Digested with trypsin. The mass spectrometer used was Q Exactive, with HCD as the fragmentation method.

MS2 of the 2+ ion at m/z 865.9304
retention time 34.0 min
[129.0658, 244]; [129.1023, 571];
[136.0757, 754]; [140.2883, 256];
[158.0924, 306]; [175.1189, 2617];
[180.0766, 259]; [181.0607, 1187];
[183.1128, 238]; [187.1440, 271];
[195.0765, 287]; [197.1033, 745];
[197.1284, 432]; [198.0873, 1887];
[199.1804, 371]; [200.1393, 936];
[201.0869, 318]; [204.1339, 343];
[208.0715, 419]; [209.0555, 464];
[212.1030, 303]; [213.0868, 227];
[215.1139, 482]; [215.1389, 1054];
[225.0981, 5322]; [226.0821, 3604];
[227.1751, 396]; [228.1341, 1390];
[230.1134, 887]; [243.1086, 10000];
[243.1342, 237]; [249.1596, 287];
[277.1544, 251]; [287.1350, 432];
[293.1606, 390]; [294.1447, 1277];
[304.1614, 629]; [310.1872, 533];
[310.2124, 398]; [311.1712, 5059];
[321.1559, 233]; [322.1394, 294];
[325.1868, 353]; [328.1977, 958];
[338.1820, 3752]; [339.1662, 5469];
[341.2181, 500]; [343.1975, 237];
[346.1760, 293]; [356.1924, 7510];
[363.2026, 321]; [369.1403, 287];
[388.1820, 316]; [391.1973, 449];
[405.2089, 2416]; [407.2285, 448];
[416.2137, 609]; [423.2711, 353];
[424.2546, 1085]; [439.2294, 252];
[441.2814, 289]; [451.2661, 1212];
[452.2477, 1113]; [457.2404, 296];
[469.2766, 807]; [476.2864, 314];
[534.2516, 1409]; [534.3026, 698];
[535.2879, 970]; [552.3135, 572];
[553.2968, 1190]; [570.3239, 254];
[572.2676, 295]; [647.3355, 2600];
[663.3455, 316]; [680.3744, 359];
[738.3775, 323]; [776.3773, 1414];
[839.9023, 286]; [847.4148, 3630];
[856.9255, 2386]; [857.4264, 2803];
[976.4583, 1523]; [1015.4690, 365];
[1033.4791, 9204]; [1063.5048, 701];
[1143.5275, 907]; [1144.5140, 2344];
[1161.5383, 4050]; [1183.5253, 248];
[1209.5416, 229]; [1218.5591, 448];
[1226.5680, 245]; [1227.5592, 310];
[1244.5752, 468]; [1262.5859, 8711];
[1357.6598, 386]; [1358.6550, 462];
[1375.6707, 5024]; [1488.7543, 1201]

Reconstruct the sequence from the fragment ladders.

With a charge of 2+, the precursor at m/z 865.9304 amounts to 1729.846 Da as a neutral molecule.

y series, C-terminal end first, starting from the mass of water plus a proton (19.018):
y1 175.1189: +156.1011 = R
y2 304.1614: +129.0425 = E
y3 405.2089: +101.0475 = T
y4 534.2516: +129.0427 = E
y5 647.3355: +113.0839 = L/I
y6 776.3773: +129.0418 = E
y7 847.4148: +71.0375 = A
y8 976.4583: +129.0435 = E
y9 1033.4791: +57.0208 = G
y10 1161.5383: +128.0592 = Q
y11 1262.5859: +101.0476 = T
y12 1375.6707: +113.0848 = L/I
y13 1488.7543: +113.0836 = L/I
The gap from the last y ion to the whole peptide (MH+) is 242.10, which corresponds to a gap that may be N + Q (this step gives no order)

b ions, from the N-terminus, starting at a proton (1.007):
b2 243.1086: +242.1013 = a gap that may be N + Q (this step gives no order)
b3 356.1924: +113.0838 = L/I
b4 469.2766: +113.0842 = L/I
b5 570.3239: +101.0473 = T

So far the sequence reads {242.1013}LLTQGEAELETER, with masses in place of the unread parts. Leu and Ile weigh the same, so both are written L.

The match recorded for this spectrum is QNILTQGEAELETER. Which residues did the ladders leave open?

Gap 242.1013 -> QN (242.102)
Its calculated mass is 1729.848 Da, and the precursor gives 1729.846.

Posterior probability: 0.99
Fragment ions: 158.0924 [y1-NH3] | 175.1189 [y1] | 187.1440 [int. LT-CO] | 197.1284 [int. LT-H2O] | 199.1804 [int. IL-CO] | 200.1393 [int. NI-CO] | 201.0869 [int. EA] | 212.1030 [int. TQ-H2O] | 215.1139 [a2] | 215.1389 [int. LT] | 225.0981 [b2-H2O] | 226.0821 [b2-NH3] | 227.1751 [int. IL] | 228.1341 [int. NI] | 230.1134 [int. TQ] | 243.1086 [b2] | 243.1342 [int. EL] | 287.1350 [y2-NH3] | 304.1614 [y2] | 325.1868 [int. LTQ-H2O] | 328.1977 [a3] | 338.1820 [b3-H2O] | 339.1662 [b3-NH3] | 341.2181 [int. NIL] | 343.1975 [int. LTQ] | 356.1924 [b3] | 388.1820 [y3-NH3] | 405.2089 [y3] | 441.2814 [a4] | 451.2661 [b4-H2O] | 452.2477 [b4-NH3] | 469.2766 [b4] | 534.2516 [y4] | 552.3135 [b5-H2O] | 553.2968 [b5-NH3] | 570.3239 [b5] | 572.2676 [y10-H2O²⁺] | 647.3355 [y5] | 680.3744 [b6-H2O] | 738.3775 [b7-NH3] | 776.3773 [y6] | 847.4148 [y7] | 856.9255 [p-H2O²⁺] | 857.4264 [p-H2O²⁺ iso1] | 976.4583 [y8] | 1015.4690 [y9-H2O] | 1033.4791 [y9] | 1143.5275 [y10-H2O] | 1144.5140 [y10-NH3] | 1161.5383 [y10] | 1244.5752 [y11-H2O] | 1262.5859 [y11] | 1357.6598 [y12-H2O] | 1358.6550 [y12-NH3] | 1375.6707 [y12] | 1488.7543 [y13]